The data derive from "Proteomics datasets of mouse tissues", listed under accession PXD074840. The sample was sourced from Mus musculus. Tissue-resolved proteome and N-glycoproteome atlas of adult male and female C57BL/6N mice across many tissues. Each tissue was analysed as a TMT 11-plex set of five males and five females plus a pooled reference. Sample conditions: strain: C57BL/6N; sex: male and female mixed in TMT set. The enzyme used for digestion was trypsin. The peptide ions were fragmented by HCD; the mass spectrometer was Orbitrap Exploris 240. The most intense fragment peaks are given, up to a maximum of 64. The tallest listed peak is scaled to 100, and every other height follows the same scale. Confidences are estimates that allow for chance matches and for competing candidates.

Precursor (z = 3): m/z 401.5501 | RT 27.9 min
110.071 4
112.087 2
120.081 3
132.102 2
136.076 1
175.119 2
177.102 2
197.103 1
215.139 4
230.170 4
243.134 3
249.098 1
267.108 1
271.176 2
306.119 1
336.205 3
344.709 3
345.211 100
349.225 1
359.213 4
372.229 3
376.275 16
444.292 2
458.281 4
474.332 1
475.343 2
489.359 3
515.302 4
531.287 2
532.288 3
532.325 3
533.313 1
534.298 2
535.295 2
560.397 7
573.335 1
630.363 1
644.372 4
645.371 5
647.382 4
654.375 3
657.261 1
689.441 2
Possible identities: {"EHGAFDAVK[+229.1629]": "99%"}
PTMs: a TMT 6/10/11-plex tag on K9
Theoretical neutral mass: 1201.6294 Da
Share of listed intensity explained: 17%
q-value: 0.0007
Protein: C-1-tetrahydrofolate synthase, cytoplasmic (Mthfd1, Q922D8)
Measured neutral mass: 1201.628 Da
Fragment matches:
110.071 4 Imm-H
112.087 2 n/a
120.081 3 Imm-F
132.102 2 n/a
136.076 1 n/a
175.119 2 n/a
177.102 2 n/a
197.103 1 n/a
215.139 4 n/a
230.170 4 intact tag
243.134 3 n/a
249.098 1 b2-18
267.108 1 b2
271.176 2 n/a
306.119 1 b3-18
336.205 3 n/a
344.709 3 n/a
345.211 100 n/a
349.225 1 n/a
359.213 4 n/a
372.229 3 n/a
376.275 16 y1
444.292 2 n/a
458.281 4 n/a
474.332 1 n/a
475.343 2 y2
489.359 3 n/a
515.302 4 n/a
531.287 2 n/a
532.288 3 n/a
532.325 3 n/a
533.313 1 n/a
534.298 2 n/a
535.295 2 n/a
560.397 7 n/a
573.335 1 n/a
630.363 1 n/a
644.372 4 y4-17
645.371 5 n/a
647.382 4 n/a
654.375 3 n/a
657.261 1 b6
689.441 2 n/a